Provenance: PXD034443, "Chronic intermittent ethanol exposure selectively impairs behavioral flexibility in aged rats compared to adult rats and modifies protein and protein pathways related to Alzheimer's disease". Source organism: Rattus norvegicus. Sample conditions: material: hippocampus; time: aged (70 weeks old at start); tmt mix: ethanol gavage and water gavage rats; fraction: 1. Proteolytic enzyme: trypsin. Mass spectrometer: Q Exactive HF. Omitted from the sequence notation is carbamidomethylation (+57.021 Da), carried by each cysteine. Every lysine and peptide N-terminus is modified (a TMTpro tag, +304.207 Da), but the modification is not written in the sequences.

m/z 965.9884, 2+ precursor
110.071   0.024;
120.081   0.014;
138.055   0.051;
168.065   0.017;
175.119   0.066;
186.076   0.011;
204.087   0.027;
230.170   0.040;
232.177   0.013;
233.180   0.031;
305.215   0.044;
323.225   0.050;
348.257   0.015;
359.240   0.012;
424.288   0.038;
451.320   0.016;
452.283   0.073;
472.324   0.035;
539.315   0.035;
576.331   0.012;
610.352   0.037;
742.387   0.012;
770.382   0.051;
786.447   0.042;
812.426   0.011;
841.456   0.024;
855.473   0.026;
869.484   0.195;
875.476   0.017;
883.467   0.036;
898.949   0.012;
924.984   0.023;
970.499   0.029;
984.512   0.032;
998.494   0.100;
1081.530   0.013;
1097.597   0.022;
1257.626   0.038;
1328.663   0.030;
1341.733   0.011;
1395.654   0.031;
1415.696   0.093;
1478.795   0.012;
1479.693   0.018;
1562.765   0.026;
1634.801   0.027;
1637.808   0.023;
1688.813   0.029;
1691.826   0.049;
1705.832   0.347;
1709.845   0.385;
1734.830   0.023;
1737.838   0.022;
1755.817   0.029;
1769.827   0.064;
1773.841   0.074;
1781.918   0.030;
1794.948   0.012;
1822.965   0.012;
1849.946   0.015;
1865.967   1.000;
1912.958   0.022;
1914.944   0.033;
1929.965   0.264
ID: FSACIDM(ox)GQELLAR [strong]
Calculated mass: 1929.9613 Da
Precursor mass error: +0.5 ppm
Matched intensity: 28%
Cleavages seen: 10 of 13
Protein match: Spectrin beta chain, non-erythrocytic 2 (Sptbn2, Q9QWN8)
Organism: Rattus norvegicus
Measured neutral mass: 1929.962 Da
Ions assigned:
- 175.119: y1
- 359.240: y3
- 472.324: y4
- 786.447: y7
- 1479.693: y13
- 452.283: b1
- 539.315: b2
- 610.352: b3
- 770.382: b4
- 883.467: b5
- 998.494: b6
- 869.484: y8-CH4SO
- 984.512: y9-CH4SO
- 1097.597: y10-CH4SO
- 1257.626: y11-CH4SO
- 1328.663: y12-CH4SO
- 1415.696: y13-CH4SO
- 1081.530: b7-CH4SO
- 1395.654: b10-CH4SO
- 424.288: a1
- 742.387: a4
- 855.473: a5
- 970.499: a6
- 120.081: F immonium
- 305.215: cleaved tag